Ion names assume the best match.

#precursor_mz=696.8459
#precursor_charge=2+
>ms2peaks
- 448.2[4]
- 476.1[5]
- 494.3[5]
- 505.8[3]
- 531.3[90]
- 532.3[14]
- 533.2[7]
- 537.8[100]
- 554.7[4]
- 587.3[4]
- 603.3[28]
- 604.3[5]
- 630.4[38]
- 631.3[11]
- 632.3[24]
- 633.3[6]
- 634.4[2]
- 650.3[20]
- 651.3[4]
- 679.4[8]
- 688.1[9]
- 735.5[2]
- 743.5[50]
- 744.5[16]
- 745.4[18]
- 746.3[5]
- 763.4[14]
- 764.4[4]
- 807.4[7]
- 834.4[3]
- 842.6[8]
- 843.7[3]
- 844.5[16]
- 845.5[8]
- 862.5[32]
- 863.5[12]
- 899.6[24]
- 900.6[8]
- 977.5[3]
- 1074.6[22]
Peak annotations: b(5)-H2O = 476.1, b(5) = 494.3, y(4) = 531.3, y(4) iso1 = 532.3, y(5) = 630.4, y(5) iso1 = 631.3, b(7)-H2O = 632.3, b(7) = 650.3, b(7) iso1 = 651.3, p-H2O 2+ = 688.1, a(8) = 735.5, y(6) = 743.5, y(6) iso1 = 744.5, b(8)-H2O = 745.4, b(8)-H2O iso1 = 746.3, b(8) = 763.4, b(8) iso1 = 764.4, a(9) = 834.4, y(7) = 842.6, y(7) iso1 = 843.7, b(9)-H2O = 844.5, b(9)-H2O iso1 = 845.5, b(9) = 862.5, b(9) iso1 = 863.5, y(8) = 899.6, y(8) iso1 = 900.6
Best match: ESGGYGVIVPQMR (99%)
Elemental formula: C60H97N17O19S
Matched intensity: 68%
Cleavages seen: 5 of 12
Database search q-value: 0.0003
Observed mass: 1391.677 Da
Stretches of unproven order: E1-Y5, P10-R13

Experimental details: Species: Chlamydomonas reinhardtii. Protease: trypsin. Fragment m/z values are accurate only to about 0.5.